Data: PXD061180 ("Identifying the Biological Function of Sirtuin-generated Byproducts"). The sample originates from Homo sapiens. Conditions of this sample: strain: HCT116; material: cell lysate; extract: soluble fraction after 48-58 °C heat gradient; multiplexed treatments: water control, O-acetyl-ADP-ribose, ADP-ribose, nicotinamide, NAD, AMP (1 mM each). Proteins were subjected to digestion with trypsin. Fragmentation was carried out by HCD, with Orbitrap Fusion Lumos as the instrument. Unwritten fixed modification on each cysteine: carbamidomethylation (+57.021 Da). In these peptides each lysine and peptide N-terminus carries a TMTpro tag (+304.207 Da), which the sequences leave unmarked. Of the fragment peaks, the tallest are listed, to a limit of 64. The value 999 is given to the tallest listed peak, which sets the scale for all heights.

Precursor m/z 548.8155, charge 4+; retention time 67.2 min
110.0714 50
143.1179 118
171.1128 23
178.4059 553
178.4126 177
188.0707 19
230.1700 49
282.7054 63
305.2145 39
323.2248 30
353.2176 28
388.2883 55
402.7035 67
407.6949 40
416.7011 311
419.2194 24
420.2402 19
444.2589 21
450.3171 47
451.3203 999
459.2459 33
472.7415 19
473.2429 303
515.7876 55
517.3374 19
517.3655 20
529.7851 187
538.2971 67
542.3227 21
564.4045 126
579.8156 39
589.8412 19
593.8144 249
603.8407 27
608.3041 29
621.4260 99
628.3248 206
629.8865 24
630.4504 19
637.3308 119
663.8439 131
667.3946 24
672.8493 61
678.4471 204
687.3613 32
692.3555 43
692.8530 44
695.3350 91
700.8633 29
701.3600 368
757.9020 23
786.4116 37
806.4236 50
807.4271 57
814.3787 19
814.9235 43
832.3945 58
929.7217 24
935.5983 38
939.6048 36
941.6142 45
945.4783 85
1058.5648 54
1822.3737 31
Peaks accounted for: 451.3203 is y1 +K | 564.4045 is y2 +L | 282.7054 is y2^2+ | 621.4260 is y3 +G | 678.4471 is y4 +G | 420.2402 is b1 +D | 608.3041 is b3 +GM | 695.3350 is b4 +S | 832.3945 is b5 +H | 416.7011 is b5^2+ | 945.4783 is b6 +L | 473.2429 is b6^2+ | 1058.5648 is b7 +I | 529.7851 is b7^2+ | 593.8144 is b8^2+ +Q | 637.3308 is b9^2+ +S | 672.8493 is b10^2+ +A | 701.3600 is b11^2+ +G | 757.9020 is b12^2+ +L | 786.4116 is b13^2+ +G | 814.9235 is b14^2+ +G | 814.3787 is b5-H2O | 407.6949 is b5-H2O^2+ | 628.3248 is b9-H2O^2+ | 663.8439 is b10-H2O^2+ | 692.3555 is b11-H2O^2+ | 692.8530 is b11-NH3^2+ | 143.1179 is GL-CO internal | 171.1128 is GL internal | 110.0714 is imm. H | 305.2145 is tag ion
First choice: DGMSHLIQSAGLGGLK [99%]
Mods: only the fixed ones | Monoisotopic mass: 2191.2280 Da | Mass error: +2.2 ppm | Backbone bonds with an ion: 14 of 15